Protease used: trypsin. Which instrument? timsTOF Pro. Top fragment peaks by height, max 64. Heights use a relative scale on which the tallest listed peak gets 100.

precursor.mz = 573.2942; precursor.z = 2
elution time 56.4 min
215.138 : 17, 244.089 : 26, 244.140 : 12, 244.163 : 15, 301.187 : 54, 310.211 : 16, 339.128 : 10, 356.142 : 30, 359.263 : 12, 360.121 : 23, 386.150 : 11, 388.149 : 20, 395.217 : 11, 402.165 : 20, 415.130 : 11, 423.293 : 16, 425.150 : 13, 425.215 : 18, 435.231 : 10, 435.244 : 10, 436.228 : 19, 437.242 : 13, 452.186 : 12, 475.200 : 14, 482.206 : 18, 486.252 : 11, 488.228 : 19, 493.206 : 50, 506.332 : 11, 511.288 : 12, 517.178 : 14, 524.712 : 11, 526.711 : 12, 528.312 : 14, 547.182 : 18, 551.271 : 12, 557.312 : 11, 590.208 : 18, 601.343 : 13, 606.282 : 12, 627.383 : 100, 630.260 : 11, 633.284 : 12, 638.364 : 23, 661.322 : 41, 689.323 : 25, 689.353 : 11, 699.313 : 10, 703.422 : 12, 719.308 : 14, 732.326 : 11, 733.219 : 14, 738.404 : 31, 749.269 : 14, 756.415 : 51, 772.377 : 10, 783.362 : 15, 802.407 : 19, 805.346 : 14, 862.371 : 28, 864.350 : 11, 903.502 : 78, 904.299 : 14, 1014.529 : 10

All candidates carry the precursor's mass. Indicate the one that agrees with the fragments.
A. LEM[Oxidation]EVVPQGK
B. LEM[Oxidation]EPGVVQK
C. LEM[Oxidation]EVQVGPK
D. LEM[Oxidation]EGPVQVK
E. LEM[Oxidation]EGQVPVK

The answer is C, LEM[Oxidation]EVQVGPK. Matched b and y ion counts: 3 for A, 2 for B, 5 for C, 2 for D and 2 for E.

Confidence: very strong
Interpreted peaks: 215.138 = a2, 244.163 = y2, 301.187 = y3, 511.288 = y5-NH3, 528.312 = y5, 627.383 = y6, 738.404 = y7-H2O, 756.415 = y7